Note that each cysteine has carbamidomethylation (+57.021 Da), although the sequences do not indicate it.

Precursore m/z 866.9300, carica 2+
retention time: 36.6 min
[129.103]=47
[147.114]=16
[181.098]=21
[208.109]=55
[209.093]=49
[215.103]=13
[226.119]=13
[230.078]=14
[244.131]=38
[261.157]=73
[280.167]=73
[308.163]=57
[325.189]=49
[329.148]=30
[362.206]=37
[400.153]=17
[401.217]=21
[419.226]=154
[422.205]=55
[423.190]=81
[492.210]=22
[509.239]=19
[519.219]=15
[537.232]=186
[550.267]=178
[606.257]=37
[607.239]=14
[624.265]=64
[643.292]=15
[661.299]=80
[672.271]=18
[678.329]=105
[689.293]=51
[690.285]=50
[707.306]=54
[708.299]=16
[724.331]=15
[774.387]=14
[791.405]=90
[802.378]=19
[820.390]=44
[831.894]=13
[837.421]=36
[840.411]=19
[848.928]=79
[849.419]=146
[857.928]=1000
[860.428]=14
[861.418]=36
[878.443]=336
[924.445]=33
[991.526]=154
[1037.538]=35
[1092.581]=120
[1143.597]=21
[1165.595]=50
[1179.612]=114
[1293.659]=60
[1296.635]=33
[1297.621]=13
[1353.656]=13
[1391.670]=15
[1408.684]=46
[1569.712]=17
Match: QPVDNSTISLQMGTNK, 99%
Matched intensity: 83%; Bonds covered: 14 of 15; Protein: Calponin-3 (CNN3, Q15417); Protein's organism: Homo sapiens; Neutral mass: 1731.845 Da; Order taken from the database: Q1-P2
Fragment ions: prec-H2O++ at 857.928, y8+ at 878.443, b5-NH3+ at 537.232, y5+ at 550.267, y9+ at 991.526, y4+ at 419.226, y10+ at 1092.581, y11+ at 1179.612, y6+ at 678.329, y7+ at 791.405, b4-NH3+ at 423.190, y6-NH3+ at 661.299, y2+ at 261.157, b6-NH3+ at 624.265, y12+ at 1293.659, b3-NH3+ at 308.163, b4-H2O+ at 422.205, b2-H2O+ at 208.109, b11-H2O+ at 1165.595, b3+ at 325.189, b2-NH3+ at 209.093, y1-H2O+ at 129.103, y13+ at 1408.684, y2-NH3+ at 244.131, y3+ at 362.206, y8-NH3+ at 861.418, b8-H2O+ at 837.421, b10-H2O+ at 1037.538, b9-H2O+ at 924.445, b12-H2O+ at 1296.635, int(VDN) at 329.148, y4-H2O+ at 401.217, b15-NH3+ at 1569.712, y1+ at 147.114, b7-H2O+ at 724.331, y13-NH3+ at 1391.670, y8-H2O+ at 860.428, int(DN) at 230.078, y7-NH3+ at 774.387, b2+ at 226.119, b12-NH3+ at 1297.621, int(VD) at 215.103, b13-H2O+ at 1353.656

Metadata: The sample is from Homo sapiens. Dissociation method: HCD.